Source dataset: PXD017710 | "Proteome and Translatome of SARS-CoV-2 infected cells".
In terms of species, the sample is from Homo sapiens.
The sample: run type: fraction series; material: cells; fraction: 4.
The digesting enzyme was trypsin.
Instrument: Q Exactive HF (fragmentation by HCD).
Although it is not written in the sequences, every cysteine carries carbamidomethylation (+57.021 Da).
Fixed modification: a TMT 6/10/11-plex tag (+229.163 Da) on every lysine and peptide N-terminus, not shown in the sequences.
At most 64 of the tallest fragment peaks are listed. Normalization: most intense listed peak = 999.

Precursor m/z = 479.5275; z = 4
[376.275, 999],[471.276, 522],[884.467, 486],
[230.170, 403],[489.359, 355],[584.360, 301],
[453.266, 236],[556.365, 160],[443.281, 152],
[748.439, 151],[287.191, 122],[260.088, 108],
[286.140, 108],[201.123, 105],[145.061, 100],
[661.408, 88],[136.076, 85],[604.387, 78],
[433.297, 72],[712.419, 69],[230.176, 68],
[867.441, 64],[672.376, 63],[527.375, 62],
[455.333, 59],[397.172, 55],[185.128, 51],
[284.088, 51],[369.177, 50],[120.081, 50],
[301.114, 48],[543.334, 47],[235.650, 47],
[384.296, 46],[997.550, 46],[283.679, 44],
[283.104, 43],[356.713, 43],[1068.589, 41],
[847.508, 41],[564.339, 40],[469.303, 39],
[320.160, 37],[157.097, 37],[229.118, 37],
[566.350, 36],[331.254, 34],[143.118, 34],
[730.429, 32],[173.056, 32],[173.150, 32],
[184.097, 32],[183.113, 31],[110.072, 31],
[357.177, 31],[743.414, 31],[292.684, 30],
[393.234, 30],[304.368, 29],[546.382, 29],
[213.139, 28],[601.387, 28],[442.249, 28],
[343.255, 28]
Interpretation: GPSLQGDLAVSGDIK
How sure: 99%
Modifications: only the fixed ones; Chemical formula: C78[13C]8H145N19[15N]2O27; Mass error: -1.0 ppm; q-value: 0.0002; Neutral mass: 1914.081 Da; Order not fixed by the main ion series: P2-S3, G6-D7
Annotation: {"SG internal": 145.061, "GD internal": 173.056, "SL-H2O internal": 183.113, "LA internal": 185.128, "SL internal": 201.123, "DL internal": 229.118, "intact tag": 230.170, "SGD internal": 260.088, "GDL internal": 286.140, "b1": 287.191, "QGD internal": 301.114, "GDLA internal": 357.177, "y1": 376.275, "a3": 443.281, "b3-H2O": 453.266, "b3": 471.276, "y2": 489.359, "a4": 556.365, "b4-H2O": 566.350, "b4": 584.360, "y3": 604.387, "y4": 661.408, "b5": 712.419, "y5-H2O": 730.429, "y5": 748.439, "y6": 847.508, "b7-NH3": 867.441, "b7": 884.467, "b8": 997.550, "b9": 1068.589}